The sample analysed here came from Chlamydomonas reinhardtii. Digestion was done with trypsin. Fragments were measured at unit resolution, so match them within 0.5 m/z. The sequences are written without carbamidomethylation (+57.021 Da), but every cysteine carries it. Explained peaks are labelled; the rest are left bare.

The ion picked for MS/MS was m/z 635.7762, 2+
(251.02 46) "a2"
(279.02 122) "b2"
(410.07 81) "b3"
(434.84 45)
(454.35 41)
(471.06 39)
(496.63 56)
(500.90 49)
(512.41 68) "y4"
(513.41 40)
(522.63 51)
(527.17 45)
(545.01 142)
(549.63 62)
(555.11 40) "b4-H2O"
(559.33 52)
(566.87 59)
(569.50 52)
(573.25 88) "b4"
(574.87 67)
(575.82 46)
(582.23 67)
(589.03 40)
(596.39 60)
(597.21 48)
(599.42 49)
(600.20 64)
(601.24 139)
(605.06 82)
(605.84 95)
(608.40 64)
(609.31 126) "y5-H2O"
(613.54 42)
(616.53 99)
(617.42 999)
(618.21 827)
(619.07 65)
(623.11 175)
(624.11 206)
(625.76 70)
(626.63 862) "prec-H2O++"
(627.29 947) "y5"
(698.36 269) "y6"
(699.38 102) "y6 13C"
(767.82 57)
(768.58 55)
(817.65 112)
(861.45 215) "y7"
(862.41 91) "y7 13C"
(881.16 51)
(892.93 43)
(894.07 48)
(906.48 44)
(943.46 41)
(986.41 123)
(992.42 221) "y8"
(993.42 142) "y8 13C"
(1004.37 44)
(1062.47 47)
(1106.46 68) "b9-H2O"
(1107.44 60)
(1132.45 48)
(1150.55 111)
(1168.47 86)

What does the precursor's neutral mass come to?
It is 1269.538 Da, since (m/z − 1.00728) × 2 gives that value.

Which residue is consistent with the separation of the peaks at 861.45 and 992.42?
Observed difference: 130.97. Matching residue: methionine (M). Residue mass: 131.04.

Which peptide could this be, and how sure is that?
* YDMYADFFAK (prob. 0.99)

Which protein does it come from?
Beta-ureidopropionase (CHLRE_01g022650v5, A8HPY4), residues 368 to 377.

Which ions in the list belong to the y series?
y4, y5, y6, y7 and y8.